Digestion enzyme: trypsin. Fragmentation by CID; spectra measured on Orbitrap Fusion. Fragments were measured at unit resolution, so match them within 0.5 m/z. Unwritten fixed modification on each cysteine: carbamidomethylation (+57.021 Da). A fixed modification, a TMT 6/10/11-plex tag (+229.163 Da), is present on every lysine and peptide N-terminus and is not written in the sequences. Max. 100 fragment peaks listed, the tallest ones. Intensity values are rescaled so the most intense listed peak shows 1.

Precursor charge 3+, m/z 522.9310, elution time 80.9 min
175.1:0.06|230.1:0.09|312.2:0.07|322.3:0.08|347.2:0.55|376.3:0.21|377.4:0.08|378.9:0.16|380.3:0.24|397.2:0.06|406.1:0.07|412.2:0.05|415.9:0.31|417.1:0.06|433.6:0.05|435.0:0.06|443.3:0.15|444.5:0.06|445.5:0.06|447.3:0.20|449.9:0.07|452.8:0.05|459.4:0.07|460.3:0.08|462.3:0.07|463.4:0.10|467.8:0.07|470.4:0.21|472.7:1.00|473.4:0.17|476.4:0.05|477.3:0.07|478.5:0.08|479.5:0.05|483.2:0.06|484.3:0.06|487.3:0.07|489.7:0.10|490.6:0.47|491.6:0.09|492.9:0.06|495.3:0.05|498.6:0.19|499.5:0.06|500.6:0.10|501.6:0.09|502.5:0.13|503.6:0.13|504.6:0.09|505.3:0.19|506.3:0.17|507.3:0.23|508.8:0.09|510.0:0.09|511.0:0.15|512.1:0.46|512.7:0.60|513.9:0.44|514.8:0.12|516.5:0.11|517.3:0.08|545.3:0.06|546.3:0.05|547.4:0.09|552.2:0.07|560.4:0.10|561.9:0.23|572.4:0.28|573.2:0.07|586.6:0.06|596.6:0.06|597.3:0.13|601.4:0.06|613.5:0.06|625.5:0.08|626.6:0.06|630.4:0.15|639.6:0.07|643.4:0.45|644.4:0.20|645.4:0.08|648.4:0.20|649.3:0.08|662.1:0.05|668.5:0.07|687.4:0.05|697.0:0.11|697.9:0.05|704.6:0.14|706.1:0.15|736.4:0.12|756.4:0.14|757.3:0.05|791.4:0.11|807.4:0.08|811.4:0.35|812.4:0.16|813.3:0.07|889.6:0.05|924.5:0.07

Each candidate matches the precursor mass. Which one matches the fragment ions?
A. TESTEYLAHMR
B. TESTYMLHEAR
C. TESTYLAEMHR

Answer C: TESTYLAEMHR. Matched fragment ions of the b and y series: 8 for A, 12 for B and 15 for C.

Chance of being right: 99%
Ions assigned:
y1	175.1
y2	312.2
y5(2+)	322.3
y6(2+)	378.9
y3	443.3
y3 iso1	444.5
b7(2+)	498.6
y8(2+)	511.0
b3	547.4
y4	572.4
y4 iso1	573.2
b4-18	630.4
y5	643.4
y5 iso1	644.4
b4	648.4
b4 iso1	649.3
b10(2+)	697.0
y6	756.4
y6 iso1	757.3
b5	811.4
b5 iso1	812.4
b6	924.5